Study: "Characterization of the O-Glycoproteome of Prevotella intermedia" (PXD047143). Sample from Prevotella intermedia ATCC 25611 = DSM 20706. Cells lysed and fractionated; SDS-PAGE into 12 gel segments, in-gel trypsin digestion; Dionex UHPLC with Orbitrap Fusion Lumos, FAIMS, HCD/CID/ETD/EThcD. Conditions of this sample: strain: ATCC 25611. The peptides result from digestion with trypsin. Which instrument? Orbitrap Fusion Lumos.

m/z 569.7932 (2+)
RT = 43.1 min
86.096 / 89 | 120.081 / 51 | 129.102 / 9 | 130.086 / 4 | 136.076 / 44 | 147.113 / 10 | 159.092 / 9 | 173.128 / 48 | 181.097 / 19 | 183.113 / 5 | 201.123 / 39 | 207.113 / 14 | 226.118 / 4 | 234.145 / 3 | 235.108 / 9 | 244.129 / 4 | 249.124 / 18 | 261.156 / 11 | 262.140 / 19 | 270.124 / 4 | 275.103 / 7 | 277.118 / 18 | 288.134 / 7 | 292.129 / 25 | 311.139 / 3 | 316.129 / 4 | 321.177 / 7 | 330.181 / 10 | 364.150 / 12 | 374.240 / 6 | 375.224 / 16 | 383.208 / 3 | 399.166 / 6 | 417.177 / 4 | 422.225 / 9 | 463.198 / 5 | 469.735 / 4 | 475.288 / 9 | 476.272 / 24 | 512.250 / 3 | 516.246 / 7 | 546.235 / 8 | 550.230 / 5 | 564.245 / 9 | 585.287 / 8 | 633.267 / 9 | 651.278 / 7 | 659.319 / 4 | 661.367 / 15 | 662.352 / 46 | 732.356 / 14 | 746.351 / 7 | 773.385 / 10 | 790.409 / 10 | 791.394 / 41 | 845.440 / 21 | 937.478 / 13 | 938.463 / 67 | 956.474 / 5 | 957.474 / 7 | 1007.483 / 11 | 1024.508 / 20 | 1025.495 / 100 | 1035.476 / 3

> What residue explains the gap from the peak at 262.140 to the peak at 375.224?
The distance between the peaks is 113.084, which fits the residue mass of leucine or isoleucine (L/I), 113.084.

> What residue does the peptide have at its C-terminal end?
Lysine, symbol K.

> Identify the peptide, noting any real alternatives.
ISFEWTIN(+0.98)K (confidence 98%)

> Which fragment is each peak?
86.10: L/I immonium | 120.08: F immonium | 129.10: y_1-H2O | 130.09: y_1-NH3 | 147.11: y_1 | 159.09: W immonium | 173.13: a_2 | 183.11: b_2-H2O | 201.12: b_2 | 207.11: int SF-CO | 235.11: int SF | 244.13: y_2-H2O | 249.12: int FE-CO | 262.14: y_2 | 270.12: int WT-H2O | 277.12: int FE | 288.13: int WT | 316.13: int EW | 330.18: b_3-H2O | 364.15: int SFE | 375.22: y_3 | 399.17: int EWT-H2O | 417.18: int EWT | 463.20: int FEW | 469.74: y_7²⁺ | 476.27: y_4 | 516.25: int WTIN(+0.98) | 550.23: int SFEW | 564.25: int FEWT | 662.35: y_5 | 746.35: b_6-H2O | 773.39: y_6-H2O | 791.39: y_6 | 938.46: y_7 | 1007.48: y_8-H2O | 1025.50: y_8

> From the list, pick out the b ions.
b2.